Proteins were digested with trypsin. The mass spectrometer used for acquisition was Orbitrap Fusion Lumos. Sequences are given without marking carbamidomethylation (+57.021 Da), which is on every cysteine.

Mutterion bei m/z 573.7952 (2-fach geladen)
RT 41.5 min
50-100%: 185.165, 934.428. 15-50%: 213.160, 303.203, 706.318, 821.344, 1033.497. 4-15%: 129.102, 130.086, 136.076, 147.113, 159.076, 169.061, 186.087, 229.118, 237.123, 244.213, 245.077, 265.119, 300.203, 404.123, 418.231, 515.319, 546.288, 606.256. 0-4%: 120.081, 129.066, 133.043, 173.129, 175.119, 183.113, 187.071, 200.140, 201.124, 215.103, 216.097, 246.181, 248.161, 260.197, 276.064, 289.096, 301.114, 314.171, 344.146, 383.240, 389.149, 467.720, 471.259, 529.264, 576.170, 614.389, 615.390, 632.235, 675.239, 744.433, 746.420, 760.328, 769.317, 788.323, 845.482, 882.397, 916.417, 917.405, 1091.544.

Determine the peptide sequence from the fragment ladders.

The neutral mass of the precursor (m/z 573.7952, 2+) is 1145.576 Da.

y fragments, read from the C-terminus, starting with one water and one proton (19.018):
y1 147.113: +128.095 = K
y2 246.181: +99.068 = V
y3 303.203: +57.022 = G
y4 418.231: +115.028 = D
y5 546.288: +128.057 = Q
y6 706.318: +160.030 = C(+57.02)
y7 821.344: +115.026 = D
y8 934.428: +113.084 = L/I
y9 1033.497: +99.069 = V
Last y ion to MH+: 113.09 = L/I

With a calculated mass of 1145.575 Da, IVLDCQDGVK is the matched peptide. These steps cannot tell L from I.

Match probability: 99%
Ion assignments:
129.102	y1-18
130.086	y1-17
133.043	Imm-C(cam)
147.113	y1
185.165	a2
201.124	LD-28 internal
213.160	b2
229.118	LD internal
246.181	y2
276.064	DC internal
289.096	CQ internal
301.114	QDG internal
303.203	y3
389.149	LDC internal
404.123	DCQ internal
418.231	y4
467.720	y8^2
529.264	y5-17
546.288	y5
706.318	y6
821.344	y7
916.417	y8-18
917.405	y8-17
934.428	y8
1033.497	y9